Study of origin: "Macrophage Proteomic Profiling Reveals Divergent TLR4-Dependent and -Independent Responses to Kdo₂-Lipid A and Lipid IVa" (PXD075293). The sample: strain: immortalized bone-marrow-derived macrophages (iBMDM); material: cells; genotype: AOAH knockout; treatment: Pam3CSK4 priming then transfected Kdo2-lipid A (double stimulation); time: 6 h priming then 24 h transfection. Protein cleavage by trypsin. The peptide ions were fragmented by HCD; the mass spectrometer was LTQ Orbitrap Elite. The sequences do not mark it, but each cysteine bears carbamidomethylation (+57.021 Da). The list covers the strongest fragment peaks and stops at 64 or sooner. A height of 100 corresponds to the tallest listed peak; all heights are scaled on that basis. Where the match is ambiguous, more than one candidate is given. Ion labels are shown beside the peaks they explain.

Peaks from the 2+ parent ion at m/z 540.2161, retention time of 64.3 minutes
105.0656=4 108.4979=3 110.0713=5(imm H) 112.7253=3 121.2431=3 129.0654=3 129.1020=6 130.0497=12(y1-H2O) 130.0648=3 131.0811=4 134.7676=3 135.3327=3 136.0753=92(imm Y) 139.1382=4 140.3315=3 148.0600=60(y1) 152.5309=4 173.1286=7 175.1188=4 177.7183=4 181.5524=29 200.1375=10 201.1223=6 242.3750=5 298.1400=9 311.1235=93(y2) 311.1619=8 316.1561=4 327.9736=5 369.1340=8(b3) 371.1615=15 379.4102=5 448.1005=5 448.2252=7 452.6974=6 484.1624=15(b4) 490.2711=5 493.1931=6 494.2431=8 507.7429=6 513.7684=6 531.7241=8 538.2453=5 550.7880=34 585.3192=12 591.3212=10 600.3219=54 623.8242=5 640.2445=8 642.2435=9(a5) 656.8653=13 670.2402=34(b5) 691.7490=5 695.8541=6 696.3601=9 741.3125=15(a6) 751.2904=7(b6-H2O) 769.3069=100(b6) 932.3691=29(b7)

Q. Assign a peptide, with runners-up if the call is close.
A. CAHDWVYE (probable)